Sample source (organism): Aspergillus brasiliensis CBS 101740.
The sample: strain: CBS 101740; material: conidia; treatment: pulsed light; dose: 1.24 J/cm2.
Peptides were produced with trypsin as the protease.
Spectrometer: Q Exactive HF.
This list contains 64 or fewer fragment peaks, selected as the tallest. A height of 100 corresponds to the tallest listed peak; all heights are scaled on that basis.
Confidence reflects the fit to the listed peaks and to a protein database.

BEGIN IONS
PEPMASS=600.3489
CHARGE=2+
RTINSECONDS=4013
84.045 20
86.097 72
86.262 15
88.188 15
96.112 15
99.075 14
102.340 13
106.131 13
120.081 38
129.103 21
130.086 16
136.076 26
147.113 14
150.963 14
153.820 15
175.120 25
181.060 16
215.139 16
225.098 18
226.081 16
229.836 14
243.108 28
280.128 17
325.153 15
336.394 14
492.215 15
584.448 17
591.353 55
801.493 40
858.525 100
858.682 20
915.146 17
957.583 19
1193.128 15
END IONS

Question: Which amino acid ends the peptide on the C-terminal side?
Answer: Arginine, written R.

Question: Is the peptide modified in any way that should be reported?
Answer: The answer is no.

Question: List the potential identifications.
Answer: QNVGPLGVFIR, probability 0.99

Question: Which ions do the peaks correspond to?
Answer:
84.045	imm(Q-NH3)
86.097	imm(L/I)
120.081	imm(F)
175.120	y(1)
225.098	b(2)-H2O
226.081	b(2)-NH3
243.108	b(2)
325.153	b(3)-NH3
591.353	y(5)
801.493	y(7)
858.525	y(8)
957.583	y(9)

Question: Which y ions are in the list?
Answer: y1, y5, y7, y8 and y9.

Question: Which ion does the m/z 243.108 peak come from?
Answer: The ion b(2) gives the peak at m/z 243.108; it corresponds to the first 2 residues (QN), charge 1+.

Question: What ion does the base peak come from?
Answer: The identity of the m/z 858.525 peak is y(8): the last 8 residues (GPLGVFIR), charge 1+.

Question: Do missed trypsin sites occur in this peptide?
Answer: Zero missed sites.